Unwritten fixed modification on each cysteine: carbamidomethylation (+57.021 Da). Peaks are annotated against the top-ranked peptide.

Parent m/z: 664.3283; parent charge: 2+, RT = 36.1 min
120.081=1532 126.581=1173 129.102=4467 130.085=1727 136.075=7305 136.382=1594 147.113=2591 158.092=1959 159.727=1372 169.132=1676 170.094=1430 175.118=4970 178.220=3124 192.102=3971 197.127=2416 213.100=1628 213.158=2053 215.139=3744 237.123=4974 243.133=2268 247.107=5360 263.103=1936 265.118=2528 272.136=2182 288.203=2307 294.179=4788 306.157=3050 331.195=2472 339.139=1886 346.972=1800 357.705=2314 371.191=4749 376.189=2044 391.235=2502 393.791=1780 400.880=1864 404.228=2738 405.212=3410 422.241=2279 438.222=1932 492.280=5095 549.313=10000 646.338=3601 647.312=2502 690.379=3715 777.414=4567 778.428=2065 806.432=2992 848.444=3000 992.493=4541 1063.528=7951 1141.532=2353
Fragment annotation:
ion	m/z
immonium F	120.081
y1-18	129.102
y1-17	130.085
immonium Y	136.075
y1	147.113
a2	237.123
b2-18	247.107
b2	265.118
y2	294.179
y4	492.280
y6	690.379
y7	777.414
y8	848.444
y10	992.493
y11	1063.528
Potential peptides:
1) YTAGSASPTPTFK	secure, 99%
Calculated mass: 1326.6456 Da
Share of listed intensity explained: 40%
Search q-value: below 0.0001
Source protein: Bridge-like lipid transfer protein family member 1 (BLTP1, Q2LD37)
Location: 2597-2609
Species: Homo sapiens
Measured neutral mass: 1326.642 Da
Residues the ladder does not order: Y1-T2, G4-S5, P8-T9, P10-T11

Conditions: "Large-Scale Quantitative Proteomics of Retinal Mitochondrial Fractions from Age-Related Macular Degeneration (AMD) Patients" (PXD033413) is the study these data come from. organism=Homo sapiens. RPE pellets freeze/thawed, differential centrifugation to organelle-enriched fraction; surfactant cocktail extraction, precipitation, on-pellet tryptic digestion; nano-LC (65 cm C18, 180 min) Orbitrap Fusion Lumos DDA, HCD, 240k MS1 (IonStar label-free). The sample was digested using trypsin. For these measurements the instrument was Orbitrap Fusion Lumos.